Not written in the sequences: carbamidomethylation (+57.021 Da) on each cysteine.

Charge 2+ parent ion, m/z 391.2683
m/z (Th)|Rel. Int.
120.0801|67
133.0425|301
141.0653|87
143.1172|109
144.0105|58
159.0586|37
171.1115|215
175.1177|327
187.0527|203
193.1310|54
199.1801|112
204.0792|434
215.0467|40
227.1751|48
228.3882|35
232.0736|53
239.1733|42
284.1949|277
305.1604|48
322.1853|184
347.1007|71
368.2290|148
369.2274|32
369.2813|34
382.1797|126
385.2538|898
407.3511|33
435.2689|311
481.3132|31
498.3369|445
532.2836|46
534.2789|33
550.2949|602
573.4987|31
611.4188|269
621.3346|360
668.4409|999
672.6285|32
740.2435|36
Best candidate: LGLLPLR
Confidence in the match: 99%
Mods: none
Chemical formula: C37H68N10O8
Monoisotopic mass: 780.5222 Da
Error: -0.1 ppm
Matched intensity: 53%
Bond coverage: 5 of 6
Order not shown by the fragments: P5-L6
Identified fragments: a2 = 143.1172, b2 = 171.1115, y1 = 175.1177, int(LL-CO) = 199.1801, int(LL) = 227.1751, b3 = 284.1949, y3-NH3 = 368.2290, y3 = 385.2538, y4-NH3 = 481.3132, y4 = 498.3369, y5 = 611.4188, y6 = 668.4409

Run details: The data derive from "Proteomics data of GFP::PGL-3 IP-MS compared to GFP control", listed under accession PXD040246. The sample derives from Caenorhabditis elegans. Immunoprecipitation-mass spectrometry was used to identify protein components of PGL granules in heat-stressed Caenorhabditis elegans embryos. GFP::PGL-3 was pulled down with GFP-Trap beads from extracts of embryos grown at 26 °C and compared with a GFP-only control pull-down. The sample: material: embryos; treatment: heat stress (26 °C); extract: GFP-Trap immunoprecipitation. Digestion protease: trypsin. The peptide ions were fragmented by HCD; the mass spectrometer was Orbitrap Exploris 480.